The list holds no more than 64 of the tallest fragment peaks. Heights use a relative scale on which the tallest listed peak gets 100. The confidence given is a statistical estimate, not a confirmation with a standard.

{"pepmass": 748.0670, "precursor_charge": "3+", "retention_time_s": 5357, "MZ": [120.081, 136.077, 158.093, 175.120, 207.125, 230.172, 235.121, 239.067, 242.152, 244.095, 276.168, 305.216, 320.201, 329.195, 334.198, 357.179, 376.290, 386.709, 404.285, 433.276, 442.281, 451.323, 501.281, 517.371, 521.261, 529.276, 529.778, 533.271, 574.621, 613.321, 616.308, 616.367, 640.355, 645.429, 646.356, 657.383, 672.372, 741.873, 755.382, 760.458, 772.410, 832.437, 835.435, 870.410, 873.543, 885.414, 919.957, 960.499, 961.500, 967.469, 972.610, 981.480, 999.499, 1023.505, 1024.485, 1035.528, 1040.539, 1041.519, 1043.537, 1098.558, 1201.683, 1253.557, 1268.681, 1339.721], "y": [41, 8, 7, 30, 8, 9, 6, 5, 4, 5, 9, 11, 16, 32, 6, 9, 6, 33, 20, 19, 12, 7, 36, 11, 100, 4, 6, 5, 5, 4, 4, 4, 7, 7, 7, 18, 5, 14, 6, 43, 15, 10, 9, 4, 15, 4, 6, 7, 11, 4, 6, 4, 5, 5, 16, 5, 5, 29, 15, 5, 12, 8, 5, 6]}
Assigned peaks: y1 (175.12), y2 (276.17), y5 (501.28), y6 (657.38), y6^2 (329.20), y7 (772.41), y7^2 (386.71), y10 (1041.52), y10^2 (521.26), y14^2 (741.87), y17^2 (919.96), b1 (404.29), b2 (517.37), b3 (645.43), b4 (760.46), b5 (873.54), b6 (972.61), b8 (1201.68), y1-17 (158.09), y6-17 (640.36), y7-17 (755.38), y8-17 (870.41), y9-17 (967.47), y10-18 (1023.51), y10-17 (1024.49), y12-17 (1253.56), a1 (376.29), int(LQ) (242.15), int(QD) (244.10), int(LQD) (357.18), intact tag (305.22)
Top hit: [TMTpro]-VLQDLVNDGPDDRPAGTR
Estimated confidence: very strong, 99%
Competing matches: none
Molecular formula: C88[13C]7H157N27[15N]2O33; Monoisotopic mass: 2241.1674 Da; Share of listed intensity explained: 66%; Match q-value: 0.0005; Protein: PDZ and LIM domain protein 3 (Pdlim3, O70209); Species: Mus musculus

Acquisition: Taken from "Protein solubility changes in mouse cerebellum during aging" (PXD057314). This sample is of Mus musculus origin. The peptides result from digestion with trypsin. Data were collected with HCD fragmentation on Orbitrap Exploris 480.